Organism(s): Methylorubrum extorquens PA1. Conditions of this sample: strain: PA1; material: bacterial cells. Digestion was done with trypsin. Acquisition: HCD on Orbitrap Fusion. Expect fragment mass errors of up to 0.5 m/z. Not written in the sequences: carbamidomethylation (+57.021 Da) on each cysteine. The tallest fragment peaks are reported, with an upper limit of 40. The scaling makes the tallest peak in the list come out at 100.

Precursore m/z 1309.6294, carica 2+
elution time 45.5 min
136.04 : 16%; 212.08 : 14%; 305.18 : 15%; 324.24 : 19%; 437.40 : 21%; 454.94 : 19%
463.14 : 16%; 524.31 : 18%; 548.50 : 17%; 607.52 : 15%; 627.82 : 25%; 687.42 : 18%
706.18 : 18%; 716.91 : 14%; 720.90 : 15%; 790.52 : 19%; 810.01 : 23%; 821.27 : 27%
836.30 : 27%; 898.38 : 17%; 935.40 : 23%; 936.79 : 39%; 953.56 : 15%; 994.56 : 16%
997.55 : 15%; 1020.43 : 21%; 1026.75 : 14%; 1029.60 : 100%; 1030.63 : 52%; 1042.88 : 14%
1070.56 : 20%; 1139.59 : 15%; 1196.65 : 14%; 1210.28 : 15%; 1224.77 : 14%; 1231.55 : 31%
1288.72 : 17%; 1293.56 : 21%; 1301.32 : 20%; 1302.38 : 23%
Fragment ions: y4 548.50; y6 +NQ 790.52; y11++ 706.18; y19++ 1070.56; b3-H2O 324.24; a6 607.52; b9 or y16++ 935.40; imm. Y 136.04
Best hit: LVEHGVNADTGDLYKSENQPFER 60%; alternatively something unlisted 40%